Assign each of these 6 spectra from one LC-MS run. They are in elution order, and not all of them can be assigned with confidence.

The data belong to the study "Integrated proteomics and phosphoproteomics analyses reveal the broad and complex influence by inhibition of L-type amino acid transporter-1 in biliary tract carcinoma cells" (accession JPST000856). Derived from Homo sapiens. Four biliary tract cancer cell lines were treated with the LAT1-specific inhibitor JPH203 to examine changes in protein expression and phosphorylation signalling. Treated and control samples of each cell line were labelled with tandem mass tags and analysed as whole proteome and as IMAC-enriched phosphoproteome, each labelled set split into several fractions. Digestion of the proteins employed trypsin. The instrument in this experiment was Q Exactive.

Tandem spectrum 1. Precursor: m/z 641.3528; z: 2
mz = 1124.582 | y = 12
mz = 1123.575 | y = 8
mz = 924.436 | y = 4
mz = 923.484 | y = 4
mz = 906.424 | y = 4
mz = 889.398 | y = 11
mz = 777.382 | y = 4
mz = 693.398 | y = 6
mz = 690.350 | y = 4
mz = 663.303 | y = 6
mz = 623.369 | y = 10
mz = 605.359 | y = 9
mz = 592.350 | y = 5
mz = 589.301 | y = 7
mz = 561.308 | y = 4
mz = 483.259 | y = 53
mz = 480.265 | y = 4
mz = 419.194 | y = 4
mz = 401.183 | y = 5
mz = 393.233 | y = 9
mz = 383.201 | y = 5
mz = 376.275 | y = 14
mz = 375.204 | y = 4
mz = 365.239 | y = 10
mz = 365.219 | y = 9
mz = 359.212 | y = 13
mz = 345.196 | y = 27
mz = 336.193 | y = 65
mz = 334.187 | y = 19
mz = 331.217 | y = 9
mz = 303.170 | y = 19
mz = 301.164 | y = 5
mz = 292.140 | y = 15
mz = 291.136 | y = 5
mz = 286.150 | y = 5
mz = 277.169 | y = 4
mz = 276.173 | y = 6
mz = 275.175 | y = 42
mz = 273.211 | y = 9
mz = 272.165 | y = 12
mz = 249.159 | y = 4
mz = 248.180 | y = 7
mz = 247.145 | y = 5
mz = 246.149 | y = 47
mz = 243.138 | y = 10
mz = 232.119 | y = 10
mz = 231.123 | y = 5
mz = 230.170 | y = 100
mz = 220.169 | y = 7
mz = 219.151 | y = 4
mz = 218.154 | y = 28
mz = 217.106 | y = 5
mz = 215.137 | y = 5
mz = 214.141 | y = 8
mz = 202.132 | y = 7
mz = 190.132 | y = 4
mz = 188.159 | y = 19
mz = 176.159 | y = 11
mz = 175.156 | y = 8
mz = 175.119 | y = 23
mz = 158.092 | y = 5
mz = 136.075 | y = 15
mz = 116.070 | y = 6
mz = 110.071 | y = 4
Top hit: (tmt)-ETETSEK(tmt)
Estimated confidence: 70%
Also possible: -
Labelled peaks:
mz = 1124.582 | y = 12 | id = ?
mz = 1123.575 | y = 8 | id = ?
mz = 924.436 | y = 4 | id = ?
mz = 923.484 | y = 4 | id = y6
mz = 906.424 | y = 4 | id = b6
mz = 889.398 | y = 11 | id = ?
mz = 777.382 | y = 4 | id = b5
mz = 693.398 | y = 6 | id = y4
mz = 690.350 | y = 4 | id = b4
mz = 663.303 | y = 6 | id = ?
mz = 623.369 | y = 10 | id = ?
mz = 605.359 | y = 9 | id = ?
mz = 592.350 | y = 5 | id = y3
mz = 589.301 | y = 7 | id = b3
mz = 561.308 | y = 4 | id = a3
mz = 483.259 | y = 53 | id = ?
mz = 480.265 | y = 4 | id = ?
mz = 419.194 | y = 4 | id = ?
mz = 401.183 | y = 5 | id = ?
mz = 393.233 | y = 9 | id = ?
mz = 383.201 | y = 5 | id = ?
mz = 376.275 | y = 14 | id = y1
mz = 375.204 | y = 4 | id = ?
mz = 365.239 | y = 10 | id = ?
mz = 365.219 | y = 9 | id = ?
mz = 359.212 | y = 13 | id = b1
mz = 345.196 | y = 27 | id = ?
mz = 336.193 | y = 65 | id = ?
mz = 334.187 | y = 19 | id = ?
mz = 331.217 | y = 9 | id = a1
mz = 303.170 | y = 19 | id = ?
mz = 301.164 | y = 5 | id = ?
mz = 292.140 | y = 15 | id = ?
mz = 291.136 | y = 5 | id = ?
mz = 286.150 | y = 5 | id = ?
mz = 277.169 | y = 4 | id = ?
mz = 276.173 | y = 6 | id = ?
mz = 275.175 | y = 42 | id = ?
mz = 273.211 | y = 9 | id = ?
mz = 272.165 | y = 12 | id = ?
mz = 249.159 | y = 4 | id = ?
mz = 248.180 | y = 7 | id = ?
mz = 247.145 | y = 5 | id = ?
mz = 246.149 | y = 47 | id = ?
mz = 243.138 | y = 10 | id = ?
mz = 232.119 | y = 10 | id = ?
mz = 231.123 | y = 5 | id = ?
mz = 230.170 | y = 100 | id = tag ion
mz = 220.169 | y = 7 | id = ?
mz = 219.151 | y = 4 | id = ?
mz = 218.154 | y = 28 | id = ?
mz = 217.106 | y = 5 | id = ?
mz = 215.137 | y = 5 | id = ?
mz = 214.141 | y = 8 | id = ?
mz = 202.132 | y = 7 | id = ?
mz = 190.132 | y = 4 | id = ?
mz = 188.159 | y = 19 | id = ?
mz = 176.159 | y = 11 | id = ?
mz = 175.156 | y = 8 | id = ?
mz = 175.119 | y = 23 | id = ?
mz = 158.092 | y = 5 | id = ?
mz = 136.075 | y = 15 | id = ?
mz = 116.070 | y = 6 | id = ?
mz = 110.071 | y = 4 | id = ?

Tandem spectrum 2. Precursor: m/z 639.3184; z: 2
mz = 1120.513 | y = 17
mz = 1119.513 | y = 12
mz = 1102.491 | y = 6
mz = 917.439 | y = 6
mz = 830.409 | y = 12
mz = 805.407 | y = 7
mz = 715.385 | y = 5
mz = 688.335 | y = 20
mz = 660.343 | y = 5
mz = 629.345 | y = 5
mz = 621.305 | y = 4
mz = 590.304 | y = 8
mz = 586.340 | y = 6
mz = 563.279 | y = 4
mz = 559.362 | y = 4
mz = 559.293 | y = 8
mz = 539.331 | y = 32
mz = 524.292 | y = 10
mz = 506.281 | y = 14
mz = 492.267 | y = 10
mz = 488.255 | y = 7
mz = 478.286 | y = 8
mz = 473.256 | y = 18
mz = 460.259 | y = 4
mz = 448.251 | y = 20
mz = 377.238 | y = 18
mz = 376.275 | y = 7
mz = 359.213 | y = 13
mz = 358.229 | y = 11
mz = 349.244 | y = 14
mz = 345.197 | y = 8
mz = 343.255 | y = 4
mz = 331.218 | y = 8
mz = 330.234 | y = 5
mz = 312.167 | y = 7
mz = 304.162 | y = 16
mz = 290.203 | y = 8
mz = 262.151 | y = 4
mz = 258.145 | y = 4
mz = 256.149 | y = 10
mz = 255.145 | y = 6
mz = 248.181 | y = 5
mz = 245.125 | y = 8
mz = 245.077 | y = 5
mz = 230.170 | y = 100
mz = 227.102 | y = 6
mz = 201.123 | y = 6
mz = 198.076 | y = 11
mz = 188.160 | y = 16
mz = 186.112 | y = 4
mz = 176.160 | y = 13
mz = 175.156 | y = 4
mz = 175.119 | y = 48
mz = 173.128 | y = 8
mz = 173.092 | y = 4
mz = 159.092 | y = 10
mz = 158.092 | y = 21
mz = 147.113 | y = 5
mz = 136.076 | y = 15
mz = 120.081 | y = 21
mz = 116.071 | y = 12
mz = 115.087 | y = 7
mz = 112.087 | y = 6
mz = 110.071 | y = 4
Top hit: (tmt)-EEAEWQTR
Estimated confidence: 65%
Also possible: -
Labelled peaks:
mz = 1120.513 | y = 17 | id = ?
mz = 1119.513 | y = 12 | id = ?
mz = 1102.491 | y = 6 | id = ?
mz = 917.439 | y = 6 | id = ?
mz = 830.409 | y = 12 | id = ?
mz = 805.407 | y = 7 | id = ?
mz = 715.385 | y = 5 | id = ?
mz = 688.335 | y = 20 | id = b4
mz = 660.343 | y = 5 | id = a4
mz = 629.345 | y = 5 | id = ?
mz = 621.305 | y = 4 | id = ?
mz = 590.304 | y = 8 | id = y4
mz = 586.340 | y = 6 | id = ?
mz = 563.279 | y = 4 | id = ?
mz = 559.362 | y = 4 | id = ?
mz = 559.293 | y = 8 | id = b3
mz = 539.331 | y = 32 | id = ?
mz = 524.292 | y = 10 | id = ?
mz = 506.281 | y = 14 | id = ?
mz = 492.267 | y = 10 | id = ?
mz = 488.255 | y = 7 | id = b2
mz = 478.286 | y = 8 | id = ?
mz = 473.256 | y = 18 | id = ?
mz = 460.259 | y = 4 | id = a2
mz = 448.251 | y = 20 | id = ?
mz = 377.238 | y = 18 | id = ?
mz = 376.275 | y = 7 | id = ?
mz = 359.213 | y = 13 | id = b1
mz = 358.229 | y = 11 | id = ?
mz = 349.244 | y = 14 | id = ?
mz = 345.197 | y = 8 | id = ?
mz = 343.255 | y = 4 | id = ?
mz = 331.218 | y = 8 | id = a1
mz = 330.234 | y = 5 | id = ?
mz = 312.167 | y = 7 | id = ?
mz = 304.162 | y = 16 | id = ?
mz = 290.203 | y = 8 | id = ?
mz = 262.151 | y = 4 | id = ?
mz = 258.145 | y = 4 | id = ?
mz = 256.149 | y = 10 | id = ?
mz = 255.145 | y = 6 | id = ?
mz = 248.181 | y = 5 | id = ?
mz = 245.125 | y = 8 | id = ?
mz = 245.077 | y = 5 | id = ?
mz = 230.170 | y = 100 | id = tag ion
mz = 227.102 | y = 6 | id = ?
mz = 201.123 | y = 6 | id = ?
mz = 198.076 | y = 11 | id = ?
mz = 188.160 | y = 16 | id = ?
mz = 186.112 | y = 4 | id = ?
mz = 176.160 | y = 13 | id = ?
mz = 175.156 | y = 4 | id = ?
mz = 175.119 | y = 48 | id = y1
mz = 173.128 | y = 8 | id = ?
mz = 173.092 | y = 4 | id = ?
mz = 159.092 | y = 10 | id = imm. W
mz = 158.092 | y = 21 | id = y1-NH3
mz = 147.113 | y = 5 | id = ?
mz = 136.076 | y = 15 | id = ?
mz = 120.081 | y = 21 | id = ?
mz = 116.071 | y = 12 | id = ?
mz = 115.087 | y = 7 | id = ?
mz = 112.087 | y = 6 | id = imm. R-NH3
mz = 110.071 | y = 4 | id = ?

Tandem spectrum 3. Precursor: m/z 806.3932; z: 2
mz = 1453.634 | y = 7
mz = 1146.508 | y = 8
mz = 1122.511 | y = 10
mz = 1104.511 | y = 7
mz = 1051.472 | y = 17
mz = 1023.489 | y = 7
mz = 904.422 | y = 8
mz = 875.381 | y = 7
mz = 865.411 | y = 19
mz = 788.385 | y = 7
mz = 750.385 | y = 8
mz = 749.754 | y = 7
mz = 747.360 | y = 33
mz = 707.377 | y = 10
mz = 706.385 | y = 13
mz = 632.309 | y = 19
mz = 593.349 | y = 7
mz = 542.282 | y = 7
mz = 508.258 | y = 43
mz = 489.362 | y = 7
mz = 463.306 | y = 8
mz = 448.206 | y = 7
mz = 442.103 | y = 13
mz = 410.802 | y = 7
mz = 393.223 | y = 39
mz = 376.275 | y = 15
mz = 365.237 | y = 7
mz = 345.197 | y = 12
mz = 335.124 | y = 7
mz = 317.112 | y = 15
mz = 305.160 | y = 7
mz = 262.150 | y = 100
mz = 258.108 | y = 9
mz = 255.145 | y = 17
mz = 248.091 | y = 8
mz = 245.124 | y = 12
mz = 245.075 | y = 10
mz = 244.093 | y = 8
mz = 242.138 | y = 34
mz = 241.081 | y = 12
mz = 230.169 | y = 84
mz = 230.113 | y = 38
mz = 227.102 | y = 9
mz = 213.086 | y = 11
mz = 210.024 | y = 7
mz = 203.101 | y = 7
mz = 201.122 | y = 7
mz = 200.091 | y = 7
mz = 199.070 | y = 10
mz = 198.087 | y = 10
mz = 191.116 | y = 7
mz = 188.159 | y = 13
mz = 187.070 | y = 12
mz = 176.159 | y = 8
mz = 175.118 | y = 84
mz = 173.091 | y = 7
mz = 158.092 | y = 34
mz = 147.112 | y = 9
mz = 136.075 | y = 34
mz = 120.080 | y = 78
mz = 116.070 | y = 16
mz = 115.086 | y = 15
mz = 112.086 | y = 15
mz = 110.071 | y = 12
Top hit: (tmt)-YDIEDGEAIDSR
Estimated confidence: 70%
Also possible: -
Labelled peaks:
mz = 1453.634 | y = 7 | id = ?
mz = 1146.508 | y = 8 | id = ?
mz = 1122.511 | y = 10 | id = b8
mz = 1104.511 | y = 7 | id = y10
mz = 1051.472 | y = 17 | id = b7
mz = 1023.489 | y = 7 | id = ?
mz = 904.422 | y = 8 | id = b6-H2O
mz = 875.381 | y = 7 | id = ?
mz = 865.411 | y = 19 | id = b5
mz = 788.385 | y = 7 | id = ?
mz = 750.385 | y = 8 | id = b4
mz = 749.754 | y = 7 | id = ?
mz = 747.360 | y = 33 | id = y7
mz = 707.377 | y = 10 | id = ?
mz = 706.385 | y = 13 | id = ?
mz = 632.309 | y = 19 | id = ?
mz = 593.349 | y = 7 | id = a3
mz = 542.282 | y = 7 | id = ?
mz = 508.258 | y = 43 | id = b2
mz = 489.362 | y = 7 | id = ?
mz = 463.306 | y = 8 | id = ?
mz = 448.206 | y = 7 | id = ?
mz = 442.103 | y = 13 | id = ?
mz = 410.802 | y = 7 | id = ?
mz = 393.223 | y = 39 | id = ?
mz = 376.275 | y = 15 | id = ?
mz = 365.237 | y = 7 | id = a1
mz = 345.197 | y = 12 | id = ?
mz = 335.124 | y = 7 | id = ?
mz = 317.112 | y = 15 | id = ?
mz = 305.160 | y = 7 | id = ?
mz = 262.150 | y = 100 | id = y2
mz = 258.108 | y = 9 | id = int. GEA
mz = 255.145 | y = 17 | id = ?
mz = 248.091 | y = 8 | id = ?
mz = 245.124 | y = 12 | id = y2-NH3
mz = 245.075 | y = 10 | id = ?
mz = 244.093 | y = 8 | id = ?
mz = 242.138 | y = 34 | id = ?
mz = 241.081 | y = 12 | id = ?
mz = 230.169 | y = 84 | id = tag ion
mz = 230.113 | y = 38 | id = ?
mz = 227.102 | y = 9 | id = ?
mz = 213.086 | y = 11 | id = ?
mz = 210.024 | y = 7 | id = ?
mz = 203.101 | y = 7 | id = ?
mz = 201.122 | y = 7 | id = ?
mz = 200.091 | y = 7 | id = ?
mz = 199.070 | y = 10 | id = ?
mz = 198.087 | y = 10 | id = ?
mz = 191.116 | y = 7 | id = ?
mz = 188.159 | y = 13 | id = ?
mz = 187.070 | y = 12 | id = ?
mz = 176.159 | y = 8 | id = ?
mz = 175.118 | y = 84 | id = y1
mz = 173.091 | y = 7 | id = ?
mz = 158.092 | y = 34 | id = y1-NH3
mz = 147.112 | y = 9 | id = ?
mz = 136.075 | y = 34 | id = imm. Y
mz = 120.080 | y = 78 | id = ?
mz = 116.070 | y = 16 | id = ?
mz = 115.086 | y = 15 | id = ?
mz = 112.086 | y = 15 | id = imm. R-NH3
mz = 110.071 | y = 12 | id = ?

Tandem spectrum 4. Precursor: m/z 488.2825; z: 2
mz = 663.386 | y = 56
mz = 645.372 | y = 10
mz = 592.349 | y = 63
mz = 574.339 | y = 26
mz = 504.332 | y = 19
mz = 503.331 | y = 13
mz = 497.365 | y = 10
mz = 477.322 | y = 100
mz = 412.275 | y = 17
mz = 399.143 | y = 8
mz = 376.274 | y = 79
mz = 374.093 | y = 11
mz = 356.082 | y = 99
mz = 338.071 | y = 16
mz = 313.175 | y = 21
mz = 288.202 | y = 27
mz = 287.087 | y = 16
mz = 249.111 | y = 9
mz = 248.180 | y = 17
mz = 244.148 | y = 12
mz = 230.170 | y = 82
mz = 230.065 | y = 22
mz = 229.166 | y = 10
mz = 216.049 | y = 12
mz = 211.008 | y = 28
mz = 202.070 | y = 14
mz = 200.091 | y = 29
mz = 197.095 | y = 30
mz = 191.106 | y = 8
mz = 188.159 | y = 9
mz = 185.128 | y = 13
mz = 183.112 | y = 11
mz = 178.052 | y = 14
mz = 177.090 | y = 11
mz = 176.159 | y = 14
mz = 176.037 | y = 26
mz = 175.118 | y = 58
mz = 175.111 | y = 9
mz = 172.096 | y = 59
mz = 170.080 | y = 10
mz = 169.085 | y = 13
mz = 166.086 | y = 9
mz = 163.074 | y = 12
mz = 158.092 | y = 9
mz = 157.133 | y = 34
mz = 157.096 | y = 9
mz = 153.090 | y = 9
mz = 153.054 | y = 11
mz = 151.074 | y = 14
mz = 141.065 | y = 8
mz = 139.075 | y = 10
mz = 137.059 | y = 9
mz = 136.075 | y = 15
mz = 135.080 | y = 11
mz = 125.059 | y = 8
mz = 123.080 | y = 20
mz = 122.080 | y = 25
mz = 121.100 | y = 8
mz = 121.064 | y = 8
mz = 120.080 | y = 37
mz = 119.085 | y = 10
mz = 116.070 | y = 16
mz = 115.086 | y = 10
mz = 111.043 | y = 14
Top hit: no confident match

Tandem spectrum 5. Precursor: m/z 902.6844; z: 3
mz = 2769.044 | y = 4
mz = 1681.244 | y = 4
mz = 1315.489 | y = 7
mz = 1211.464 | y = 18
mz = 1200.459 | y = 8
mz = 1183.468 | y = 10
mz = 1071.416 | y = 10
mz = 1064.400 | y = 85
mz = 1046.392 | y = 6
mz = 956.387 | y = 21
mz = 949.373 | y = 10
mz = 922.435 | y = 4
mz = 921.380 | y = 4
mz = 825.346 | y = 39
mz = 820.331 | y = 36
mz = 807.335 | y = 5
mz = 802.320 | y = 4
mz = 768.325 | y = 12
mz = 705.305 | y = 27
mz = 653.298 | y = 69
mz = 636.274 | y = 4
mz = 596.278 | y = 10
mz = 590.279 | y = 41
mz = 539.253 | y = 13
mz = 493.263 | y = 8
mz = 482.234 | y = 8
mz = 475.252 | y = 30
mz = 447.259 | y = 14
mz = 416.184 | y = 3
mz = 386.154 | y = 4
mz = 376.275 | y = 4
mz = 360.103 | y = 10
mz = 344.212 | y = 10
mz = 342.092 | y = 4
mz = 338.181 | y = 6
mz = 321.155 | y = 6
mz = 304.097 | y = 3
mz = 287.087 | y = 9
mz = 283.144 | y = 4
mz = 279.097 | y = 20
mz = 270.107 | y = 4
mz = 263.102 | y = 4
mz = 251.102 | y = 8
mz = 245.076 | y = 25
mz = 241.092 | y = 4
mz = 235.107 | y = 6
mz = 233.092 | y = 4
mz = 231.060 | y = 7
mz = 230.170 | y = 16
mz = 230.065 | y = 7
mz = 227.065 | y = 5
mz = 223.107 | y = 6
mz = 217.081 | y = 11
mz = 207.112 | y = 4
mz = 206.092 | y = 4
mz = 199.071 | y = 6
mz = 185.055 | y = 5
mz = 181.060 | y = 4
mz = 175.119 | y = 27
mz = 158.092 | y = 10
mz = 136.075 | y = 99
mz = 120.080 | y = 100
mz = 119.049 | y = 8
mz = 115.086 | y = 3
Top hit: not identified

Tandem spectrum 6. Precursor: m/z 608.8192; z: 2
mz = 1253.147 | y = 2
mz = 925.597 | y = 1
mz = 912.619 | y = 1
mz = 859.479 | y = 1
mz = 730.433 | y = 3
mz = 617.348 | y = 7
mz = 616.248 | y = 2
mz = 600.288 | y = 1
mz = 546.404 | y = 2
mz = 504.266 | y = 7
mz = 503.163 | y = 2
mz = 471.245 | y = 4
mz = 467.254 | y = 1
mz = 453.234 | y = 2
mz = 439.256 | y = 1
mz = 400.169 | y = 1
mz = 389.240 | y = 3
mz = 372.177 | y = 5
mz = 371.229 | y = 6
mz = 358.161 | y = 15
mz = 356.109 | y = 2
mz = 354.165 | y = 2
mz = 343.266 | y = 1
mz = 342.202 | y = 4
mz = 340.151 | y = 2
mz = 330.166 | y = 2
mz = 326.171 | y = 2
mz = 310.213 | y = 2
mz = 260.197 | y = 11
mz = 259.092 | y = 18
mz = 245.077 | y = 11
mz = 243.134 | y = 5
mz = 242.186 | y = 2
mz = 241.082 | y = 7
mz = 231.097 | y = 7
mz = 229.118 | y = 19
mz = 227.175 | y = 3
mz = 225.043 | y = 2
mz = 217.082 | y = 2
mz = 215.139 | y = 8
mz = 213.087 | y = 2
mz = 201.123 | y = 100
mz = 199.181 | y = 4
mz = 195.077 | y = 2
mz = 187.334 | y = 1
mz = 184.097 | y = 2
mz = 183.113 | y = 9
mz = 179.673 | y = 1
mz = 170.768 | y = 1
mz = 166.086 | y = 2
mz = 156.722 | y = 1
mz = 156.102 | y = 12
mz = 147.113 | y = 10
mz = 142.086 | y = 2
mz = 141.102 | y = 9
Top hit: (ac)-DSLEEPQK(tmt)
Estimated confidence: 30%
Also possible: -
Labelled peaks:
mz = 1253.147 | y = 2 | id = ?
mz = 925.597 | y = 1 | id = ?
mz = 912.619 | y = 1 | id = ?
mz = 859.479 | y = 1 | id = y5
mz = 730.433 | y = 3 | id = y4
mz = 617.348 | y = 7 | id = ?
mz = 616.248 | y = 2 | id = b5
mz = 600.288 | y = 1 | id = ?
mz = 546.404 | y = 2 | id = ?
mz = 504.266 | y = 7 | id = ?
mz = 503.163 | y = 2 | id = ?
mz = 471.245 | y = 4 | id = ?
mz = 467.254 | y = 1 | id = ?
mz = 453.234 | y = 2 | id = ?
mz = 439.256 | y = 1 | id = ?
mz = 400.169 | y = 1 | id = ?
mz = 389.240 | y = 3 | id = ?
mz = 372.177 | y = 5 | id = ?
mz = 371.229 | y = 6 | id = ?
mz = 358.161 | y = 15 | id = b3
mz = 356.109 | y = 2 | id = ?
mz = 354.165 | y = 2 | id = ?
mz = 343.266 | y = 1 | id = ?
mz = 342.202 | y = 4 | id = ?
mz = 340.151 | y = 2 | id = b3-H2O
mz = 330.166 | y = 2 | id = a3
mz = 326.171 | y = 2 | id = ?
mz = 310.213 | y = 2 | id = ?
mz = 260.197 | y = 11 | id = ?
mz = 259.092 | y = 18 | id = ?
mz = 245.077 | y = 11 | id = b2
mz = 243.134 | y = 5 | id = ?
mz = 242.186 | y = 2 | id = ?
mz = 241.082 | y = 7 | id = ?
mz = 231.097 | y = 7 | id = ?
mz = 229.118 | y = 19 | id = ?
mz = 227.175 | y = 3 | id = ?
mz = 225.043 | y = 2 | id = ?
mz = 217.082 | y = 2 | id = a2
mz = 215.139 | y = 8 | id = ?
mz = 213.087 | y = 2 | id = ?
mz = 201.123 | y = 100 | id = ?
mz = 199.181 | y = 4 | id = ?
mz = 195.077 | y = 2 | id = ?
mz = 187.334 | y = 1 | id = ?
mz = 184.097 | y = 2 | id = ?
mz = 183.113 | y = 9 | id = ?
mz = 179.673 | y = 1 | id = ?
mz = 170.768 | y = 1 | id = ?
mz = 166.086 | y = 2 | id = ?
mz = 156.722 | y = 1 | id = ?
mz = 156.102 | y = 12 | id = ?
mz = 147.113 | y = 10 | id = ?
mz = 142.086 | y = 2 | id = ?
mz = 141.102 | y = 9 | id = ?